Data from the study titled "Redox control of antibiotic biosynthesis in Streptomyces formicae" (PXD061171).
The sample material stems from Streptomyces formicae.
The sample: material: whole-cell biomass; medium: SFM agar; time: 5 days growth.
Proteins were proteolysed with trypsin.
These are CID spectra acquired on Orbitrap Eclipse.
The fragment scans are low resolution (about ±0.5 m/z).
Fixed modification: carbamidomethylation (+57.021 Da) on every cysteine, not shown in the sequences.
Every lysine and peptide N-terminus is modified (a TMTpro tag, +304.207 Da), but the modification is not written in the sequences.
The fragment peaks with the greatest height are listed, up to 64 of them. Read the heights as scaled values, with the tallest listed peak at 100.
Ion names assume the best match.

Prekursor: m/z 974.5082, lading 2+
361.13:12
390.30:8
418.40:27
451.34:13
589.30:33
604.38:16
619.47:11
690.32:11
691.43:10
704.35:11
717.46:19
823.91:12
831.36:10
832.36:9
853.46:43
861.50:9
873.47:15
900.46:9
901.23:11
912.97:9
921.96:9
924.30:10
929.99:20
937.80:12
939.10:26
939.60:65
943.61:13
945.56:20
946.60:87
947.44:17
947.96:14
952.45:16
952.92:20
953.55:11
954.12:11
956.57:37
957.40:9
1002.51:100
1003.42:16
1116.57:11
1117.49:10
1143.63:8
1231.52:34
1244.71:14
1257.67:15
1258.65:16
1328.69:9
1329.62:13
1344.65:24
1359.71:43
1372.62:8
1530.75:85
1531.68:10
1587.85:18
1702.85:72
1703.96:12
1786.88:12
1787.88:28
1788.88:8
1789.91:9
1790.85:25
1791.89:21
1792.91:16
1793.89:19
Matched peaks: 361.13 (y3) | 589.30 (y5) | 704.35 (y6) | 832.36 (y7) | 945.56 (y8) | 1002.51 (y9) | 1117.49 (y10) | 1231.52 (y11) | 1344.65 (y12) | 1530.75 (y13) | 418.40 (b1) | 604.38 (b2) | 717.46 (b3) | 946.60 (b5) | 1116.57 (b7) | 1244.71 (b8) | 1359.71 (b9) | 1587.85 (b11) | 1702.85 (b12) | 390.30 (a1) | 947.44 (b5 isotope) | 1003.42 (y9 isotope) | 1531.68 (y13 isotope) | 1703.96 (b12 isotope)
ID: IWLNDGLQDIDDAR (near certain)
Modified residues: only the fixed ones
Molecular formula: C79[13C]7H135N21[15N]2O28
Monoisotopic mass: 1947.0022 Da
Precursor mass error: -0.2 ppm
From protein: aminodeoxychorismate lyase (KY5_1331c, A0A291Q3R9)
Protein positions: 3-16